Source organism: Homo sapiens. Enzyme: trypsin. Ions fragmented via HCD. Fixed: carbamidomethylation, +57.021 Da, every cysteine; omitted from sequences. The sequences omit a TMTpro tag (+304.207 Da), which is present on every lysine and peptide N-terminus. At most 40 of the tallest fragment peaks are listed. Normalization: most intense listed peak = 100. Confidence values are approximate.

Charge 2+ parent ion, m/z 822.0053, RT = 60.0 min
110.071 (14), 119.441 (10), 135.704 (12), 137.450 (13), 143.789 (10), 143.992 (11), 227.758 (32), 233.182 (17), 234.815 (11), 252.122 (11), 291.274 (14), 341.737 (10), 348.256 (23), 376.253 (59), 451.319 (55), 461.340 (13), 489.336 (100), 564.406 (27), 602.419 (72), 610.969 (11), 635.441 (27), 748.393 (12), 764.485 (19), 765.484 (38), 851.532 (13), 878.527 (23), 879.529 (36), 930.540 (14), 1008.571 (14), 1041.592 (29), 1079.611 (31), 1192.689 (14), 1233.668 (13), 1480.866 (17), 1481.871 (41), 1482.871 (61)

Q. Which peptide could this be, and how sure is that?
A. ALIYNEALK, probability 99%

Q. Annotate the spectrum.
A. 451.319 is y1 +K, 564.406 is y2 +L, 635.441 is y3 +A, 764.485 is y4 +E, 878.527 is y5 +N, 1041.592 is y6 +Y, 376.253 is b1 +A, 489.336 is b2 +L, 602.419 is b3 +I, 765.484 is b4 +Y, 879.529 is b5 +N, 1008.571 is b6 +E, 1079.611 is b7 +A, 1192.689 is b8 +L, 348.256 is a1, 461.340 is a2, 851.532 is a5